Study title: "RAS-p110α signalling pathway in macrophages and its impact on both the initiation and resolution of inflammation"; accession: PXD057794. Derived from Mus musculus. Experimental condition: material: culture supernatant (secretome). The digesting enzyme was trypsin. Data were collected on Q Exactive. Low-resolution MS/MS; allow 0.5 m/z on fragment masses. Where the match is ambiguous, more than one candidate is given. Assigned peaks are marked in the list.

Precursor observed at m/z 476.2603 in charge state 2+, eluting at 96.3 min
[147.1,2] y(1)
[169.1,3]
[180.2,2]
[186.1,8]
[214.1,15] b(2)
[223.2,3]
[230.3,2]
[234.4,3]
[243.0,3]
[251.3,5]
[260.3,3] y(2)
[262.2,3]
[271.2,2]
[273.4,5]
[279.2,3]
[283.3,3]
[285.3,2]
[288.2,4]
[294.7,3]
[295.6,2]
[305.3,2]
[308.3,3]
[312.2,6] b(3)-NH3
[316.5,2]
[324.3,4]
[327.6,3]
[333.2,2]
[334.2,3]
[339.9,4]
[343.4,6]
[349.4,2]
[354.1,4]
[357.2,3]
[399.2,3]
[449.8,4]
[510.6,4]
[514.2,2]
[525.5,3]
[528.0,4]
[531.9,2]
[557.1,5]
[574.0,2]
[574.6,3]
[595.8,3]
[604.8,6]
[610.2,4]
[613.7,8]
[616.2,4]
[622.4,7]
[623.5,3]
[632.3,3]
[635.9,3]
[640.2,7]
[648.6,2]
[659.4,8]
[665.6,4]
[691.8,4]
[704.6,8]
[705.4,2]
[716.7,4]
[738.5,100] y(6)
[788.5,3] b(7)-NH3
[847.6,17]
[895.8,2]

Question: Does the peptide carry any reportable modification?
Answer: No modifications to list.

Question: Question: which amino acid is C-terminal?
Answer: Lysine, K.

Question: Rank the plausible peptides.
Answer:
#1 NVDISYLK | 90%

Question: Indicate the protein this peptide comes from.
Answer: Cathepsin B (Ctsb, P10605), residues 49 to 56.

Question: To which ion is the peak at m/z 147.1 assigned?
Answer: The peak at m/z 147.1 is y(1): the last residue (K), charge 1+.

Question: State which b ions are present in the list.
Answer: b2.